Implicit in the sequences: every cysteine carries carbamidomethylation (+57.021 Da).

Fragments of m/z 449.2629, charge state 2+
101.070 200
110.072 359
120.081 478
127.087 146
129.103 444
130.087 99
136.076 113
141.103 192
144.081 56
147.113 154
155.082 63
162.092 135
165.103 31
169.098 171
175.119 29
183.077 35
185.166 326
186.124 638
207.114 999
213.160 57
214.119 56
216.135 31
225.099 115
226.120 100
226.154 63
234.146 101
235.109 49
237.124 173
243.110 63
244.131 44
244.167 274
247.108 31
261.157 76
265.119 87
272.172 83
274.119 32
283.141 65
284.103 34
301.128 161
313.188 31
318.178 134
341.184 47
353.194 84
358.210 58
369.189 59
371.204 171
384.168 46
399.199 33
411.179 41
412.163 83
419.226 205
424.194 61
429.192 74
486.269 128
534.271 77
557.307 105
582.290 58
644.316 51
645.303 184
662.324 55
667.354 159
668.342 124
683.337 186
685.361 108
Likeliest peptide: LVQAGANPK
Confidence: firm, 99%
Modifications: none
Elemental formula: C39H68N12O12
Calculated monoisotopic mass: 896.5080 Da
Bonds covered: 6 of 8
Measured neutral mass: 896.511 Da
Order not fixed by the main ion series: L1-V2, G5-A6
Annotated peaks: Q immonium (101.070), y1-H2O (129.103), y1-NH3 (130.087), y1 (147.113), a2 (185.166), b2 (213.160), y2-H2O (226.154), y2 (244.167), y3-NH3 (341.184), y3 (358.210), y5 (486.269), y6 (557.307), y7-NH3 (668.342), y7 (685.361)

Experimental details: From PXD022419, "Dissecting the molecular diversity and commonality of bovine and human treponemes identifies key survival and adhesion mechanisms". Sample conditions: organism: Treponema sp. T19; material: cell pellet. Peptides were generated by digestion with trypsin. The spectra were recorded on Q Exactive.